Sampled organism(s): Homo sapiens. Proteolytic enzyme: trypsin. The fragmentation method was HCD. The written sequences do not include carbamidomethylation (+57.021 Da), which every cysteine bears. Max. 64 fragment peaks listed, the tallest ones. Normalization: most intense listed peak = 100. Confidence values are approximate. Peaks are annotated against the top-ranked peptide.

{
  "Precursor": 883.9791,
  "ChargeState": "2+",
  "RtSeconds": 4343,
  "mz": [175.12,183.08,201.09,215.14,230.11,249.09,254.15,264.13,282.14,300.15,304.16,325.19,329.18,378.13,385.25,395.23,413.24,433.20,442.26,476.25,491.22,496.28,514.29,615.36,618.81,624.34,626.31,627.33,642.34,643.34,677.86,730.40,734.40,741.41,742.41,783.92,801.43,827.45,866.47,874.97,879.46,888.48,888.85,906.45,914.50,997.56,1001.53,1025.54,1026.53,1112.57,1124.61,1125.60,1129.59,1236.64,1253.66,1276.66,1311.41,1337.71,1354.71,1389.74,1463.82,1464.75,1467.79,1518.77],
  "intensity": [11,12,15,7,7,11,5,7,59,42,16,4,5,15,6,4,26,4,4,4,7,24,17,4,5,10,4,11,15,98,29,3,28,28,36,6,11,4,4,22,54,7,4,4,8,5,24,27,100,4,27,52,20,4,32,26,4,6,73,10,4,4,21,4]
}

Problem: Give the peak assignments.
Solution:
175.12: y1 +R
304.16: y2 +E
433.20: y3 +E
643.34: y5 +PL
742.41: y6 +V
879.46: y7 +H
1026.53: y8 +F
1125.60: y9 +V
1253.66: y10 +Q
627.33: y10²⁺
1354.71: y11 +T
677.86: y11²⁺
1467.79: y12 +I
734.40: y12²⁺
827.45: y14²⁺ +SV
201.09: b2 +(ac)-AS
300.15: b3 +V
413.24: b4 +I
514.29: b5 +T
642.34: b6 +Q
741.41: b7 +V
888.48: b8 +F
1025.54: b9 +H
1124.61: b10 +V
626.31: y5-NH3
1236.64: y10-NH3
618.81: y10-NH3²⁺
183.08: b2-H2O
282.14: b3-H2O
395.23: b4-H2O
496.28: b5-H2O
624.34: b6-H2O
385.25: a4
874.97: parent-H2O²⁺
215.14: int(IT)
230.11: int(TQ)
329.18: int(TQV)
476.25: int(TQVF)

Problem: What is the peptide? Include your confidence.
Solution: {"(ac)-ASVITQVFHVPLEER": "99%"}
Likely co-fragmented peptide: M(ox)TELFQSLADLNNVR [z=2] - b2 249.09, b3 378.13, b4 491.22, y5 615.36, y8 914.50, y9 1001.53, y10 1129.59, y11 1276.66, y12 1389.74